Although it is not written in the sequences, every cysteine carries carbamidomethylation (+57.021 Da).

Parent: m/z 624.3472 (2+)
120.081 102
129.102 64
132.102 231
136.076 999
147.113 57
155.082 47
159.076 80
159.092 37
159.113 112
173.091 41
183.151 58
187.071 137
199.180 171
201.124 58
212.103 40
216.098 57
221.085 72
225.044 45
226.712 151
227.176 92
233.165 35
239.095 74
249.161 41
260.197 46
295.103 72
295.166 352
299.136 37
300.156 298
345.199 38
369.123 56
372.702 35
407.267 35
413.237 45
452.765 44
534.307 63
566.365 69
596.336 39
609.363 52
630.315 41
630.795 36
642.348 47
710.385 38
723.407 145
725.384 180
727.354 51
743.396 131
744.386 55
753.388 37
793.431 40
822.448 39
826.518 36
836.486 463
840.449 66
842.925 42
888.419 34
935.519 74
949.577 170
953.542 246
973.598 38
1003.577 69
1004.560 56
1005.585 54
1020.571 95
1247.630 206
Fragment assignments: 132.102 y1 +I; 295.166 y2 +Y; 227.176 b2 +LL; 642.348 b6; 743.396 b7 +T; 840.449 b8 +P; 953.542 b9 +L; 725.384 b7-H2O; 935.519 b9-H2O; 199.180 a2; 136.076 imm. Y
Possible peptides:
- LLTGQETPLYI	very strong, 99%
Chemical formula: C58H94N12O18 | Calculated mass: 1246.6809 Da | Precursor error: -0.8 ppm | Matched intensity: 39% | Cleavages seen: 6 of 10 | Protein: Amyloid-beta A4 precursor protein-binding family A member 2 (APBA2, Q99767) | Residues: 739-749 | Taxon: Homo sapiens | Measured neutral mass: 1246.680 Da

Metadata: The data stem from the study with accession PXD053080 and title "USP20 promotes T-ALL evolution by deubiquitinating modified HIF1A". Sample organism: Homo sapiens. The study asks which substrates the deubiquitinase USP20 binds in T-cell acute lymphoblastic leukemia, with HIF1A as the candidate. Sample conditions: material: cell lysate immunoprecipitate; genotype: USP20-Flag overexpression; treatment: anti-Flag (USP20-Flag) pull-down. The proteins had been digested by trypsin. The spectra were recorded on Orbitrap Exploris 480. Processing: isotope clusters collapsed and converted to charge 1; other peaks left as measured.